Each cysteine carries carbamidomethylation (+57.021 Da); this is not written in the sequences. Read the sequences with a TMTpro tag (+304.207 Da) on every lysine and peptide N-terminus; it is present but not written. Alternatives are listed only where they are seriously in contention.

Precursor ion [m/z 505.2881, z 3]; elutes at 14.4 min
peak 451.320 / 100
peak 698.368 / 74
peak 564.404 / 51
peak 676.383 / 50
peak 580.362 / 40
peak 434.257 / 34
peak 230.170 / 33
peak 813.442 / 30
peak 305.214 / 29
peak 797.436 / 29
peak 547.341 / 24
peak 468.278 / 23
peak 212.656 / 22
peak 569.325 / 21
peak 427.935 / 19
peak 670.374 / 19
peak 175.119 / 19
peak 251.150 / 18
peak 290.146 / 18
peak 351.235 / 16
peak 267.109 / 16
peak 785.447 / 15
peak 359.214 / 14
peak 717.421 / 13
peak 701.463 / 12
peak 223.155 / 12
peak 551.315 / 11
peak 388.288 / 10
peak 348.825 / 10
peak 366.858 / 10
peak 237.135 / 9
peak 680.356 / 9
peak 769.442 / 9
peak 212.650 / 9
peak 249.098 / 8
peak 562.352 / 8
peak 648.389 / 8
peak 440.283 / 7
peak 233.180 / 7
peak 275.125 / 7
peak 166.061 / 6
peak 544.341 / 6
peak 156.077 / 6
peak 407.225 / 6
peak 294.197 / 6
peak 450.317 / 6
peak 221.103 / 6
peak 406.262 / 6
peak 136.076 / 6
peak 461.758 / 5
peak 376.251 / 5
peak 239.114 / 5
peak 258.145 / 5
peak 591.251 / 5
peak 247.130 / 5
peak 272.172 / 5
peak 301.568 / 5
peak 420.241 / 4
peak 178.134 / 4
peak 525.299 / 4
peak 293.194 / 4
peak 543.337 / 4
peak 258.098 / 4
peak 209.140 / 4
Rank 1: YTEVHEK
Confidence in the match: very strong
Next best: none found
Elemental formula: C56[13C]14H110N12[15N]4O20 | Matched intensity: 42% | Protein match: Tyrosine-protein phosphatase non-receptor type 23 (Ptpn23, O88902) | Order not shown by the fragments: none
What each peak is: 451.320 y1; 698.368 b3; 580.362 y2; 305.214 whole tag; 797.436 b4; 468.278 b1; 569.325 b2; 670.374 a3; 359.214 y3^2; 717.421 y3; 551.315 b2-18; 680.356 b3-18; 769.442 a4; 562.352 y2-18; 440.283 a1; 136.076 imm. Y

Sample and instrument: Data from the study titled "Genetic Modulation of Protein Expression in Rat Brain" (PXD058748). The sample was prepared from Rattus norvegicus. Experimental condition: material: whole brain. For digestion, trypsin was used. Run on Orbitrap Fusion, fragmented with HCD.